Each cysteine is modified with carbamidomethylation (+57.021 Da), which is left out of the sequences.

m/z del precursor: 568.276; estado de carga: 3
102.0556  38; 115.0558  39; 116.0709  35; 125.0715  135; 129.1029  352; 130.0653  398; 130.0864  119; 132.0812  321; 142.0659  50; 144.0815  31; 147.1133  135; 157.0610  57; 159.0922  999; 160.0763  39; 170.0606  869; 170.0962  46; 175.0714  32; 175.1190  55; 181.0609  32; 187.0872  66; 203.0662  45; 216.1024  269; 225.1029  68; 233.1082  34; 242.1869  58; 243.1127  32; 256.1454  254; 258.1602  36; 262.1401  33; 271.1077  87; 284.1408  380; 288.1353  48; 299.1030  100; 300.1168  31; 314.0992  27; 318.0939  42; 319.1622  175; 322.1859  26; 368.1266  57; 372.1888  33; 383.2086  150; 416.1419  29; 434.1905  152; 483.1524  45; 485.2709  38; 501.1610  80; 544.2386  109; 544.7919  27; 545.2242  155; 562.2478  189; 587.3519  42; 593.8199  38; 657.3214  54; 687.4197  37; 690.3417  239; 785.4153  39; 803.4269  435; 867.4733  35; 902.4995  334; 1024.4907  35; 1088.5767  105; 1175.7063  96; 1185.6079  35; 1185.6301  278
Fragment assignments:
147.1133,y_1
262.1401,y_2
319.1622,y_3
434.1905,y_4
562.2478,y_5
690.3417,y_6
803.4269,y_7
902.4995,y_8
1088.5767,y_9
544.7919,y_9^2+
1185.6301,y_10
129.1029,y_1-H2O
130.0864,y_1-NH3
544.2386,y_5-H2O
545.2242,y_5-NH3
785.4153,y_7-H2O
288.1353,a_2
175.0714,internal-SD-CO
203.0662,internal-SD
242.1869,internal-LK
256.1454,internal-PW-CO
284.1408,internal-PW
372.1888,internal-KQD
383.2086,internal-PWV
416.1419,internal-QDGD
485.2709,internal-LKQD
102.0556,E immonium
159.0922,W immonium
Candidates: {"WESDPWVLKQDGDK": 0.99}
PTMs: none; Calculated mass: 1701.7999 Da; Cleavages seen: 10 of 13; Measured neutral mass: 1701.806 Da; Order not shown by the fragments: W1-D4

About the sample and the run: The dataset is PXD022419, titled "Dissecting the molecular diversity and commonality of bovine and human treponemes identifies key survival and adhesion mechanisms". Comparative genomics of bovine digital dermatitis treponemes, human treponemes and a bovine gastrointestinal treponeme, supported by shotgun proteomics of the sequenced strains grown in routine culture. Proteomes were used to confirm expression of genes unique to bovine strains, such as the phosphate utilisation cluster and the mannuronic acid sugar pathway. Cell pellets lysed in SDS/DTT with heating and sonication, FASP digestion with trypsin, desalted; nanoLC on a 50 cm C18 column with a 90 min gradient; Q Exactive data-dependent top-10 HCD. Sample details: material: cell pellet. Digested with trypsin. Acquired on Q Exactive.